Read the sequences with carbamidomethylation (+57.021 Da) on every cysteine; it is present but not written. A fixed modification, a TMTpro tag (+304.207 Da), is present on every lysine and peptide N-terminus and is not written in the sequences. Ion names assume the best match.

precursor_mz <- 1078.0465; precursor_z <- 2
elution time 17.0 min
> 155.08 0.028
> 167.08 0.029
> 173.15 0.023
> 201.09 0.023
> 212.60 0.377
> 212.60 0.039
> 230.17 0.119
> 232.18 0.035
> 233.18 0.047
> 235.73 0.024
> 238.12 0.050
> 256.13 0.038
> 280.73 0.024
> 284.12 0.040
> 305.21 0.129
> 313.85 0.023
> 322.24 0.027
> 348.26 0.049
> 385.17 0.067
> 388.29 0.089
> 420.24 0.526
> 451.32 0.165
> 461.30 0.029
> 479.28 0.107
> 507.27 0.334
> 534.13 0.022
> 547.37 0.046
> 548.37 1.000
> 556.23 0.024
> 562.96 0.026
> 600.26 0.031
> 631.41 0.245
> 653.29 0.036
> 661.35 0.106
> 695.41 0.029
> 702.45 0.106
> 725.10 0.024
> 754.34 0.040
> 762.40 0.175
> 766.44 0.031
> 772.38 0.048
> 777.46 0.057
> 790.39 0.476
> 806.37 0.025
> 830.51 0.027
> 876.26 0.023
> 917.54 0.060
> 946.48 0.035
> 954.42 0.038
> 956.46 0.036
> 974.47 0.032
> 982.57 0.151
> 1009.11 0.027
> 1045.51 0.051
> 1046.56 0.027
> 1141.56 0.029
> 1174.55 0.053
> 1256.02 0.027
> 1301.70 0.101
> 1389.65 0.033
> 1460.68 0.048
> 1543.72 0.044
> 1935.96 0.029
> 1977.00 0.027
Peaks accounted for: 451.32 [y1 +K]; 548.37 [y2 +P]; 695.41 [y3 +M[Oxidation]]; 766.44 [y4 +A]; 420.24 [b1 +D]; 507.27 [b2 +S]; 661.35 [b4 +PG]; 790.39 [b5 +E]; 974.47 [b7 +PS]; 1045.51 [b8 +A]; 1174.55 [b9 +E]; 1389.65 [b11 +SQ]; 1460.68 [b12 +A]; 631.41 [y3-CH4SO]; 702.45 [y4-CH4SO]; 830.51 [y5-CH4SO]; 917.54 [y6-CH4SO]; 1301.70 [y10-CH4SO]; 772.38 [b5-H2O]; 956.46 [b7-H2O]; 1543.72 [b13-CH4SO]; 479.28 [a2]; 762.40 [a5]; 946.48 [a7]; 155.08 [internal PG]; 201.09 [internal AE]; 238.12 [internal PSA-H2O]; 256.13 [internal PSA]; 284.12 [internal PGE]; 385.17 [internal EPSA]; 600.26 [internal PSAESQ]; 305.21 [tag ion]
Top candidate: DSPGEPSAESQAM[Oxidation]PK
Certainty: 99%
Modifications: oxidation on M13
Formula: C78[13C]14H149N19[15N]4O33S
Intensity explained: 73%
Bonds covered: 11 of 14
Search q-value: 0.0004
Protein match: Neurabin-1 (Ppp1r9a, O35867)
Position in protein: 319-333
Residues whose order the peaks leave open: P3-G4, P6-S7, S10-Q11

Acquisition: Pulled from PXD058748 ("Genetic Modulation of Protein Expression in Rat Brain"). Taxon: Rattus norvegicus. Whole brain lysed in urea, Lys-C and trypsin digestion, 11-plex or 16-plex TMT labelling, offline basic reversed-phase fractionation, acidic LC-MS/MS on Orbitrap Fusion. Sample details: material: whole brain. Digested with trypsin. Fragmentation by HCD; spectra measured on Orbitrap Fusion.